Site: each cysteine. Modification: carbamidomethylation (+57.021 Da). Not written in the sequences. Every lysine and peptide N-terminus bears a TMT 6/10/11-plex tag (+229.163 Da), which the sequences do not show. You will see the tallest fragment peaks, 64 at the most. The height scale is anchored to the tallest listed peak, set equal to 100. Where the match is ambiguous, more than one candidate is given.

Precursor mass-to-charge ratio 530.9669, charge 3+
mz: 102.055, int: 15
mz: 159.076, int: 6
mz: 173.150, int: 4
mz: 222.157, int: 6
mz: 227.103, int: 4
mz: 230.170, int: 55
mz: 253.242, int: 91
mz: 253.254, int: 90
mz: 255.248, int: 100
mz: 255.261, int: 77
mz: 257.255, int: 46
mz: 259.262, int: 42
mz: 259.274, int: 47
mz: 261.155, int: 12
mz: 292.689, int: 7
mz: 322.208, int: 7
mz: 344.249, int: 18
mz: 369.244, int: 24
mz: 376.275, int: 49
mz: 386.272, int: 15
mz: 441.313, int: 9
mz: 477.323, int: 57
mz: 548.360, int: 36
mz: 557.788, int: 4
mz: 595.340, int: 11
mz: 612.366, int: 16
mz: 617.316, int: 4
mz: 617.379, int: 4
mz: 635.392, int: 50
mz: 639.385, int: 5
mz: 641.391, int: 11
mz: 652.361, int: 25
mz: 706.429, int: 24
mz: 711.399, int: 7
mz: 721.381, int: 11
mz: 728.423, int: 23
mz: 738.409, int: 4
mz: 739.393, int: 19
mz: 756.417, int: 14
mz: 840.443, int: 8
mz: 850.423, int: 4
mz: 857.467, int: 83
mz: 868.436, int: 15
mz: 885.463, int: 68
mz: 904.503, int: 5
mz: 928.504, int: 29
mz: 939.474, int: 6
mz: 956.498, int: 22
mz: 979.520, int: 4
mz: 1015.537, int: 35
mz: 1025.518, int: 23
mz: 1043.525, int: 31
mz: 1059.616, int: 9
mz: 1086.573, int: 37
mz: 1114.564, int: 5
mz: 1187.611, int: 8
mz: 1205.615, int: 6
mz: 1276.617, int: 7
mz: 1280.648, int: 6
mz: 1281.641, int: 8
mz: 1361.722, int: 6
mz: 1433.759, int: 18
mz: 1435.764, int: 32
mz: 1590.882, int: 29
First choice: RPEGSEASATK
Conf.: 99%
Next best: none close
PTMs: only the fixed ones
Elemental formula: C61[13C]8H117N17[15N]2O23
Precursor error: +0.6 ppm
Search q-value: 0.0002
Protein: dolichyl-diphosphooligosaccharide--protein glycotransferase (MGAL_10B040928, A0A8B6GD52)
Species: Mytilus galloprovincialis
Order taken from the database: P2-E3, G4-S5
Assignments:
102.055 → immonium E
230.170 → cleaved tag
376.275 → y1
386.272 → b1
477.323 → y2
548.360 → y3
557.788 → b9²⁺
595.340 → b3-NH3
612.366 → b3
617.379 → y4-H2O
635.392 → y4
652.361 → b4-NH3
706.429 → y5
728.423 → a5
738.409 → b5-H2O
739.393 → b5-NH3
756.417 → b5
857.467 → a6
868.436 → b6-NH3
885.463 → b6
928.504 → a7
939.474 → b7-NH3
956.498 → b7
979.520 → y8
1015.537 → a8
1025.518 → b8-H2O
1043.525 → b8
1086.573 → a9
1114.564 → b9
1187.611 → y10-H2O
1205.615 → y10
1590.882 → precursor

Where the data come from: The specimen is from Mytilus galloprovincialis. The study tests how two cryoprotectants, dimethyl sulfoxide and ethylene glycol, affect Mediterranean mussel oocytes, either alone with flash freezing or followed by monitored slow freezing, against seawater controls. Oocytes from four females were split into five treatments. The 20 samples were TMT-labelled and pooled, so each run holds a mix of conditions. Protease for the digest: trypsin. MS used: LTQ Orbitrap Elite.